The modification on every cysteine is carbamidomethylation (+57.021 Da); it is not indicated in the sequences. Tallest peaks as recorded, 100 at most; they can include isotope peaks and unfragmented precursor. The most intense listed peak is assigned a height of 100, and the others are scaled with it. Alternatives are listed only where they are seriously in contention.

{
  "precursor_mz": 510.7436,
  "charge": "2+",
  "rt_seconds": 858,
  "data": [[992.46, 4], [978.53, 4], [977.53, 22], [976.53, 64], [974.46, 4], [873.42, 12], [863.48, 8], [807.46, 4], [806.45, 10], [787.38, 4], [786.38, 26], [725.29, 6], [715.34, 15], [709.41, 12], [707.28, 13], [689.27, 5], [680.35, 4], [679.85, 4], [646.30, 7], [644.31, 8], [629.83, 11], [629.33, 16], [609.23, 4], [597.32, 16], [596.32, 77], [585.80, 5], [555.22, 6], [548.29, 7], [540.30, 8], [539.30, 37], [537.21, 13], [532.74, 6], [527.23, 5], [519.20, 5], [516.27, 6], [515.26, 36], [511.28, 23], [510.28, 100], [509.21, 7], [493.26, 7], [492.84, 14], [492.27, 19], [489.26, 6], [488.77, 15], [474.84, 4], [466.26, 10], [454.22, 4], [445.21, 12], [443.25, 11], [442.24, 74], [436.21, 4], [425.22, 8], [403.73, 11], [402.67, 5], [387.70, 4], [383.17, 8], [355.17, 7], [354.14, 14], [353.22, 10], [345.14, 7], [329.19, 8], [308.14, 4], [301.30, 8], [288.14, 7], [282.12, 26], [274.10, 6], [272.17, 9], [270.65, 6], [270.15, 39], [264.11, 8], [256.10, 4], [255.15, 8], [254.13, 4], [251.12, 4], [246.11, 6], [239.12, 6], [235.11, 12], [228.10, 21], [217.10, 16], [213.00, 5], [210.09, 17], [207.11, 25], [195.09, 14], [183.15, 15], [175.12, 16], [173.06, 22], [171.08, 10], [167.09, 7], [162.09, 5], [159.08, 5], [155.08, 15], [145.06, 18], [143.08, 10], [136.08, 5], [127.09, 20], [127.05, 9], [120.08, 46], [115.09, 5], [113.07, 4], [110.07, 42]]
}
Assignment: FSAAEPNER
Confidence in the match: 99%
Next best: none in contention
Molecular formula: C43H65N13O16
Calculated mass: 1019.4672 Da
Error: +5.3 ppm
Cleavages seen: 6 of 8
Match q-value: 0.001
Fragment matches:
* 120.08 = imm F
* 515.26 = y4
* 786.38 = y7
* 207.11 = a2
* 217.10 = b2-H2O
* 175.12 = y1
* 715.34 = y6
* 235.11 = b2
* 873.42 = y8
* 644.31 = y5
* 288.14 = b3-H2O
* 516.27 = y4 isotope
* 787.38 = y7 isotope

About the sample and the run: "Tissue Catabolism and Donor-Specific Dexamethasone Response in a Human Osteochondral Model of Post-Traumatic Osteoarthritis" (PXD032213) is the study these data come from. The specimen is from Homo sapiens. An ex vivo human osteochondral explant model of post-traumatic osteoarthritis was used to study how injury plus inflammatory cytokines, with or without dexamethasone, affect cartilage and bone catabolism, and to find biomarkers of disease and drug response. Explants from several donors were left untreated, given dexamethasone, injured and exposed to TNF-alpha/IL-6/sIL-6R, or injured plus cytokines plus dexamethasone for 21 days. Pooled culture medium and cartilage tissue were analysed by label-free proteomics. Recorded for this sample: material: explant culture medium; clinical group: normal (Collins grade 0-1); treatment: no treatment; time: pooled medium days 3-21; medium: low-glucose phenol red-free DMEM. The proteins were cleaved with trypsin. Instrument and fragmentation method: Q Exactive HF-X, HCD.